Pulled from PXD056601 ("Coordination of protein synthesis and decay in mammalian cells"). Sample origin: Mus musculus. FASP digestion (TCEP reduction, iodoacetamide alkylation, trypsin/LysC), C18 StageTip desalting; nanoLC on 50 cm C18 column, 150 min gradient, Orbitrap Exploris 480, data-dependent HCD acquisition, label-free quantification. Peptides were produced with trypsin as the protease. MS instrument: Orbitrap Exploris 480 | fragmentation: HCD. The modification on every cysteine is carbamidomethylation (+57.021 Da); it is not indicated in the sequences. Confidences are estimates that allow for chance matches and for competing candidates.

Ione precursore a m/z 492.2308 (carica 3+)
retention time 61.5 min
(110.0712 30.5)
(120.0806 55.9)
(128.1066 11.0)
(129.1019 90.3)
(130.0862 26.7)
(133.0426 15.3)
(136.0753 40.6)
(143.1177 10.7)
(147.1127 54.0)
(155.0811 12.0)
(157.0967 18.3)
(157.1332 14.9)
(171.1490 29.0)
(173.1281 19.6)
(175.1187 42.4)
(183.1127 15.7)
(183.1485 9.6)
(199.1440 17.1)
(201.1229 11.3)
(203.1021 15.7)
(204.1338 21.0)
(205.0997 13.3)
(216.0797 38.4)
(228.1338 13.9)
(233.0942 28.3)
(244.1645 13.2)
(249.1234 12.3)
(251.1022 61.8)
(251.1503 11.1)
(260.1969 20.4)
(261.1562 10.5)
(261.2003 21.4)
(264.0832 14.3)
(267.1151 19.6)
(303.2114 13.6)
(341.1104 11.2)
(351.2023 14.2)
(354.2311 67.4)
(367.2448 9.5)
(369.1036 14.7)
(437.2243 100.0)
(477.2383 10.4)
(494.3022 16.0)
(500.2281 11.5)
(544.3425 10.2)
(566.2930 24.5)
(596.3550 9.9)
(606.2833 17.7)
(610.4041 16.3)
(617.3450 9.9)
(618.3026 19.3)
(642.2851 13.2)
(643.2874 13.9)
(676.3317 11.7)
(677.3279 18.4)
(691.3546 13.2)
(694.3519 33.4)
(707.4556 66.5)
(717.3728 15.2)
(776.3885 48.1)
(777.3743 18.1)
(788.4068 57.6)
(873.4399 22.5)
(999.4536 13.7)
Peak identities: y1 (147.11) | y2 (204.13) | y3 (261.16) | y6 (642.29) | b2 (201.12) | b4 (477.24) | y1-H2O (129.10) | y1-NH3 (130.09) | b2-H2O (183.11) | a2 (173.13) | H immonium (110.07) | F immonium (120.08)
Likeliest peptide: VTEFGGELHEDGGK
Assignment confidence: 90%
Mods: none
Share of listed intensity explained: 23%
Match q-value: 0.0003
Species: Mus musculus